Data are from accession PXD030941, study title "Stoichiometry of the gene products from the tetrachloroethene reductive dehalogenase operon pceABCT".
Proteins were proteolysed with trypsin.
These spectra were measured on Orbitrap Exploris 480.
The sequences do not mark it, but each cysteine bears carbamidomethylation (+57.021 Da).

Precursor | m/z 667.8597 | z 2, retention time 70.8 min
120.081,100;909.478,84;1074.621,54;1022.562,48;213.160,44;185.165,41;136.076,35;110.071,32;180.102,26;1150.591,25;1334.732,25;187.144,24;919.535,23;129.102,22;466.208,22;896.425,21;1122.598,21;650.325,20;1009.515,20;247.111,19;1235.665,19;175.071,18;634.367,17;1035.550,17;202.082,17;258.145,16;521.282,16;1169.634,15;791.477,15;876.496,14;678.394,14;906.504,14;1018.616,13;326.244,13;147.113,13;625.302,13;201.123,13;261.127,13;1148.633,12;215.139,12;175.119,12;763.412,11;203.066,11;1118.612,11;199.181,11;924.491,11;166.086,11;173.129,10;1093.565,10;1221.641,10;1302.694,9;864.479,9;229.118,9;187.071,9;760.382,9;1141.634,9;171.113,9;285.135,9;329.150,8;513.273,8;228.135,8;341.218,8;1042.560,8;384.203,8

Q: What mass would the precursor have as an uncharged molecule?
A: The m/z less the proton mass (1.00728), all multiplied by 2, is 1333.705 Da.

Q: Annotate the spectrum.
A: 166.09: y1 +F; 1093.57: y9; 171.11: b2 +IG; 909.48: b9; 1022.56: b10 +I; 1169.63: b11 +F; 1141.63: a11; 120.08: imm F

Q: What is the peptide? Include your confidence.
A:
- IGALARPDDIFF (prob. 0.99)

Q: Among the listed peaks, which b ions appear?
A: b2, b9, b10 and b11.